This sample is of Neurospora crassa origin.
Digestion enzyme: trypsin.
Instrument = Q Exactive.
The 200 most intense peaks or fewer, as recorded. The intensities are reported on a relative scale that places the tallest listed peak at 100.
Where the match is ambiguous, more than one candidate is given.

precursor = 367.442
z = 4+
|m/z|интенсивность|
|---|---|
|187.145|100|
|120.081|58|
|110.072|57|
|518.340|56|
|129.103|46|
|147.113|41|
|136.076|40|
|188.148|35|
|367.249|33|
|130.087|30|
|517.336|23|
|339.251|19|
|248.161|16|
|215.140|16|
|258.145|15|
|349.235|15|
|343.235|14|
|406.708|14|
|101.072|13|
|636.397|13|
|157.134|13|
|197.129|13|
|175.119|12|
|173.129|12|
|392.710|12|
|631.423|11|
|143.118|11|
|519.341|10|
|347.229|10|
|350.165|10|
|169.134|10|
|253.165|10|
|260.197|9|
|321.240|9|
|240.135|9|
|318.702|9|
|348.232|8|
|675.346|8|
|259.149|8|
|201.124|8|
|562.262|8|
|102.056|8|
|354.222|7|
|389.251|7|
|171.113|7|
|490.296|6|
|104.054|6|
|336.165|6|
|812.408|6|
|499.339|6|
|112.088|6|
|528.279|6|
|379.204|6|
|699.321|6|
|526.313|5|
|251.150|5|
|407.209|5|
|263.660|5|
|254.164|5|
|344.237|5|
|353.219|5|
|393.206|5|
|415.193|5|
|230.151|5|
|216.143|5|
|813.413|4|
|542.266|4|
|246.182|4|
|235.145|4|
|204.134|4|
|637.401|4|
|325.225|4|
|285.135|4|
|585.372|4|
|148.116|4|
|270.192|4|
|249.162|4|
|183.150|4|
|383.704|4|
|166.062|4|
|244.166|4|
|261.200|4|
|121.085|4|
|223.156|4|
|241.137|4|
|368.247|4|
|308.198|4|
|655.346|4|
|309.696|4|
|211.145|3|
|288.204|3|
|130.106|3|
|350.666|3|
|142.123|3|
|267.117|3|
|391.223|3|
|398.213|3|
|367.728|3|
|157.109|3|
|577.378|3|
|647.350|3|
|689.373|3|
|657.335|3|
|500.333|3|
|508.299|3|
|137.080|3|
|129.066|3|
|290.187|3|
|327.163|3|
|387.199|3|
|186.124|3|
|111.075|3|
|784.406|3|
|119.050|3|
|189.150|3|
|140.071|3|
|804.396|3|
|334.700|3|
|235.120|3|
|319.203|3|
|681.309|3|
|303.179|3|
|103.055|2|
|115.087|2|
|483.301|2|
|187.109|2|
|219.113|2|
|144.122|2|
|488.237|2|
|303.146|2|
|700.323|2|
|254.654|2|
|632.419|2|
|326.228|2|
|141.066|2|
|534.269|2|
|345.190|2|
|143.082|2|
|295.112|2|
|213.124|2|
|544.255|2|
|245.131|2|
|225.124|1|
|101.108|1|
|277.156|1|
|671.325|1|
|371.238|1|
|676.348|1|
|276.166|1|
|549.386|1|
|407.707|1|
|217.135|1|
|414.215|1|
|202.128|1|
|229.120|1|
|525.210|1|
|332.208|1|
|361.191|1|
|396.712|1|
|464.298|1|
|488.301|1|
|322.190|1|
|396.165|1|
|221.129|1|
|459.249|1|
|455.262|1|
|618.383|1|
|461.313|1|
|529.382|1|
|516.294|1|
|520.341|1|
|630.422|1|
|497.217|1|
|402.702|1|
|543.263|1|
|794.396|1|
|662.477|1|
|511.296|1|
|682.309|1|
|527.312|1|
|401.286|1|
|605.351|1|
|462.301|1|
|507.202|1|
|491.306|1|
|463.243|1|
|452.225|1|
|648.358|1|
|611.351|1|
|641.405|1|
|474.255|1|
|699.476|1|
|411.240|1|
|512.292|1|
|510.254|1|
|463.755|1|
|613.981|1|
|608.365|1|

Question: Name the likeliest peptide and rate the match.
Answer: LREEFHIYMTK (prob. 99%)

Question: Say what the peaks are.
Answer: 120.08: Imm-F, 110.07: Imm-H, 129.10: y1-H2O, 147.11: y1, 136.08: Imm-Y, 130.09: y1-NH3, 248.16: y2, 406.71: b6++, 253.17: b2-NH3, 675.35: b5, 562.26: int(REEF), 102.06: Imm-E, 104.05: Imm-M, 812.41: b6, 112.09: Imm-R-NH3, 528.28: b4, 379.20: y3, 407.21: b6++ M+1, 415.19: int(REE), 230.15: y2-H2O, 813.41: b6 M+1, 542.27: y4, 148.12: y1 M+1, 270.19: b2, 249.16: y2 M+1, 121.09: Imm-F M+1, 655.35: y5, 130.11: y1-H2O M+1, 647.35: a5, 657.34: b5-H2O, 137.08: Imm-Y M+1, 111.08: Imm-H M+1, 101.11: Imm-K, 371.24: a3, 676.35: b5 M+1, 407.71: b6++ M+2, 414.22: int(HIY), 361.19: y3-H2O, 396.71: y6++, 794.40: b6-H2O, 463.24: b7++, 648.36: a5 M+1

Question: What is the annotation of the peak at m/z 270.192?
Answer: The ion b2 accounts for m/z 270.192: the first 2 residues (LR), charge 1+.

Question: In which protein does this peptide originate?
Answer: Aspartate aminotransferase (NCU07941, Q7S9X7), residues 443 to 453.

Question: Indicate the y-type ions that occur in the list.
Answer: y1, y2, y3, y4, y5 and y6.